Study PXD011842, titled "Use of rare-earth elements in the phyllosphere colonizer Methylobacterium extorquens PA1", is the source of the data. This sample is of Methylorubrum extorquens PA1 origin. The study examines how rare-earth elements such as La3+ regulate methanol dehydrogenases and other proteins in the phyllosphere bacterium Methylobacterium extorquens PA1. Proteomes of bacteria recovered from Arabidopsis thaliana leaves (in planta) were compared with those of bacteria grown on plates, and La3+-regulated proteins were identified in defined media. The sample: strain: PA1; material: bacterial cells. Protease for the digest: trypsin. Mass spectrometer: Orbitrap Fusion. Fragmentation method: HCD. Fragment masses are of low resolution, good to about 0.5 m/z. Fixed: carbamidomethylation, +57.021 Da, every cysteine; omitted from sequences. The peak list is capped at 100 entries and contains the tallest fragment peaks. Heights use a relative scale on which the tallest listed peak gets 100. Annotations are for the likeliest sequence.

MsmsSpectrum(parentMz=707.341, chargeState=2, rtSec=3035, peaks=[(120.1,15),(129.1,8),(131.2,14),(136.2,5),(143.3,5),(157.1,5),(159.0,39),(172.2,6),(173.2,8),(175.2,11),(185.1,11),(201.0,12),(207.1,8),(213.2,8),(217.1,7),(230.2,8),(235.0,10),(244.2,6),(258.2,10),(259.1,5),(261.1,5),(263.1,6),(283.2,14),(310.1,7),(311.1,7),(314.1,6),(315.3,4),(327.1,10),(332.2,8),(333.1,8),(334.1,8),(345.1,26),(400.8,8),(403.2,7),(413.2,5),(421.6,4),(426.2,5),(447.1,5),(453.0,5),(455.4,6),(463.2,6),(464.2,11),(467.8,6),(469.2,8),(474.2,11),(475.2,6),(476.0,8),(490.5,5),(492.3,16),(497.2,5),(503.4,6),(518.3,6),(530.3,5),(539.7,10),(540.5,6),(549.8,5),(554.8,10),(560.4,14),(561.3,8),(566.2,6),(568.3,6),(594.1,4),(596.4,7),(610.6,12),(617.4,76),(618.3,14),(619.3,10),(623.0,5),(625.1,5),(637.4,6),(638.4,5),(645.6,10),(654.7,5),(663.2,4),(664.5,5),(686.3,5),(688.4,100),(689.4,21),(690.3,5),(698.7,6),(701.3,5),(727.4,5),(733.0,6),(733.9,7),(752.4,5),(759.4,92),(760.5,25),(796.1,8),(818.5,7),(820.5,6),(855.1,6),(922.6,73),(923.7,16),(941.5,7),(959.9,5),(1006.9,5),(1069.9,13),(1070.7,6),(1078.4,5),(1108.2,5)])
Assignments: [(688.4, "y(8)+"), (759.4, "y(9)+"), (617.4, "y(7)+"), (922.6, "y(10)+"), (159.0, "b(2)+"), (345.1, "b(4)+ or y(8)++"), (760.5, "y(9)+ iso1"), (689.4, "y(8)+ iso1"), (923.7, "y(10)+ iso1"), (492.3, "b(5)+"), (120.1, "imm F"), (560.4, "y(6)+"), (618.3, "y(7)+ iso1"), (131.2, "a(2)+"), (464.2, "a(5)+"), (474.2, "b(5)-H2O+"), (175.2, "y(1)+"), (327.1, "b(4)-H2O+"), (213.2, "b(3)-NH3+"), (230.2, "b(3)+"), (503.4, "y(5)+"), (136.2, "imm Y")]
Leading candidate: SAADFYAAGGGISAR
Confidence in the match: 0.99
PTMs: none; Monoisotopic mass: 1412.6684 Da; Explained intensity: 54%; Bonds covered: 9 of 14; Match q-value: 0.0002; Observed mass: 1412.667 Da; Residues whose order the peaks leave open: S1-A2, D4-F5, G11-A14